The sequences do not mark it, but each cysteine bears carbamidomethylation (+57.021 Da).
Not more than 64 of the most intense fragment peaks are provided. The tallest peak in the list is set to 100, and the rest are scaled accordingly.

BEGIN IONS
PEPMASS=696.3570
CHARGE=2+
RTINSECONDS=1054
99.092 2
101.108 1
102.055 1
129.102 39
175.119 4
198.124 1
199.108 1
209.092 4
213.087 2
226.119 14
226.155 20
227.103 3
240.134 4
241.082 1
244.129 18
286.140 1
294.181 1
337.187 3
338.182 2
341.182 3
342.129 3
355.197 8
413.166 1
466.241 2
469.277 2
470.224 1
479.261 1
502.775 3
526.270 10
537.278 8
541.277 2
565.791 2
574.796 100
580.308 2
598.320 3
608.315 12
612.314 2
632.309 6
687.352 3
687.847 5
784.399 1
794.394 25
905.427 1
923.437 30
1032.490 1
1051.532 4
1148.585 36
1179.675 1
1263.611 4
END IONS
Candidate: KDPKEWAAQYR 99%
PTMs: none; Elemental formula: C63H94N18O18; Intensity explained: 84%; Bond coverage: 10 of 10; Protein: Melanoma-associated antigen D2 (MAGED2, Q9UNF1); Precursor neutral mass: 1390.699 Da
Peak annotations:
101.108,a1
102.055,immonium E
175.119,y1
213.087,internal DP
226.119,b2-H2O
226.155,internal PK
227.103,b2-NH3
244.129,b2
337.187,internal PKE-H2O
338.182,y2
341.182,b3
355.197,internal PKE
466.241,y3
469.277,b4
470.224,internal DPKE
526.270,y8++
537.278,y4
541.277,internal PKEW
565.791,y9-H2O++
574.796,y9++
580.308,b5-H2O
598.320,b5
608.315,y5
612.314,internal PKEWA
632.309,y10++
687.352,p-H2O++
687.847,p-NH3++
784.399,b6
794.394,y6
905.427,y7-H2O
923.437,y7
1051.532,y8
1148.585,y9
1263.611,y10

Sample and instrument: The sample was sourced from Homo sapiens. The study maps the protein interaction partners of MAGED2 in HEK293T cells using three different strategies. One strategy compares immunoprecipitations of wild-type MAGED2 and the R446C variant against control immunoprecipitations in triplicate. Recorded for this sample: strain: HEK293T; material: cells; treatment: MAGED2 wild type bait; genotype: MAGED2 wild type. Protease used: trypsin. Frag. method: HCD.